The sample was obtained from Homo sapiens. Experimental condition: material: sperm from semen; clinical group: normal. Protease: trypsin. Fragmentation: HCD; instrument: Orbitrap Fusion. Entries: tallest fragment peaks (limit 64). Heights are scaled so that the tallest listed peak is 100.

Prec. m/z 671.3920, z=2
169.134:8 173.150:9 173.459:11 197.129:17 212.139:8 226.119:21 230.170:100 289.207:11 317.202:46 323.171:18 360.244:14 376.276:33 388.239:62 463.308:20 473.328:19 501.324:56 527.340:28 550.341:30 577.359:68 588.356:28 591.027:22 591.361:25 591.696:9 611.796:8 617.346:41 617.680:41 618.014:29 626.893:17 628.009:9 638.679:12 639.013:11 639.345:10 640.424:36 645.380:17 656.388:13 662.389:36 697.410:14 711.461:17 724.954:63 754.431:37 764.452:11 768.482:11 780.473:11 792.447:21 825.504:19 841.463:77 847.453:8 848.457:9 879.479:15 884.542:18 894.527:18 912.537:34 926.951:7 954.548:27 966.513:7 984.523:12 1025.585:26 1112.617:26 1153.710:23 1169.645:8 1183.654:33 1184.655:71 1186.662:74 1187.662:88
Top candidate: [TMT6plex]-SAISGFSSK[TMT6plex]
ID confidence: 99%
Runners-up: nothing close
Modified residues: a TMT 6/10/11-plex tag on the N-terminus and a TMT 6/10/11-plex tag on K9
Matched intensity: 41%
Source protein: Testis anion transporter 1 (SLC26A8, Q96RN1)
Position in protein: 7-15
Taxon: Homo sapiens
Precursor neutral mass: 1340.769 Da
Order taken from the database: none
Peak annotations: 230.170 tag ion, 841.463 y6, 388.239 b2, 501.324 b3, 317.202 b1, 754.431 y5, 662.389 prec-H2O++, 376.276 y1, 550.341 y3, 588.356 b4, 954.548 y7, 1025.585 y8, 792.447 b6, 463.308 y2, 473.328 a3, 645.380 b5, 879.479 b7, 360.244 a2, 697.410 y4, 289.207 a1, 764.452 a6, 966.513 b8